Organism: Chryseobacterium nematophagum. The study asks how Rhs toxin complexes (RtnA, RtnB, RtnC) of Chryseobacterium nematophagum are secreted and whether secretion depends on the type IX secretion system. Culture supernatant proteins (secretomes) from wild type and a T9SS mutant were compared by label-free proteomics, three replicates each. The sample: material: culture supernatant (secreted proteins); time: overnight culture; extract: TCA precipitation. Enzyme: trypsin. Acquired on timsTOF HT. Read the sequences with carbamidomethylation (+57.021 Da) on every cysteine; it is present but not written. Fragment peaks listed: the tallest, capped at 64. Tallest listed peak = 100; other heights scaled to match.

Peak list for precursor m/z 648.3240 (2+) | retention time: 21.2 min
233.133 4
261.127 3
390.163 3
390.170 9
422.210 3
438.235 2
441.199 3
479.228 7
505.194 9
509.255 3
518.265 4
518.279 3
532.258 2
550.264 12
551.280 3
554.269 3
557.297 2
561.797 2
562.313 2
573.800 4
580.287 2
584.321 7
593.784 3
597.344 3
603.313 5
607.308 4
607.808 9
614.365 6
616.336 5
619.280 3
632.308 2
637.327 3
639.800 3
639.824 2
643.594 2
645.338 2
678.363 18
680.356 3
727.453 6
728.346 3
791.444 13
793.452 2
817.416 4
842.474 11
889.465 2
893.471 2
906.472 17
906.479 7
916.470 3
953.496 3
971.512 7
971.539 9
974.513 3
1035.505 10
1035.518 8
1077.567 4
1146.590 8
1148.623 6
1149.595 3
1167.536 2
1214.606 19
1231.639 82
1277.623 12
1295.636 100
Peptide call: M[+15.9949]LEDLKAGM[+15.9949]QK
Assignment confidence: 0.99
PTMs: oxidation on M1 and oxidation on M9 | Monoisotopic mass: 1294.6261 Da | Precursor mass error: +5.7 ppm | Bonds covered: 7 of 10 | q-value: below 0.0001 | Residues the ladder does not order: M1-L2, M9-K11
Matched peaks: y3+ at 422.210, y4+ at 479.228, y5+ at 550.264, y6+ at 678.363, y7+ at 791.444, y8+ at 906.472, y9+ at 1035.518, y9++ at 518.265, b2+ at 261.127, b3+ at 390.170, b4+ at 505.194, b7+ at 817.416, y6-CH4SO+ at 614.365, y7-CH4SO+ at 727.453, y8-CH4SO+ at 842.474, y9-CH4SO+ at 971.512, y9-H2O++ at 509.255, b4-CH4SO+ at 441.199, a2+ at 233.133, precursor-NH3++ at 639.800, precursor+ at 1295.636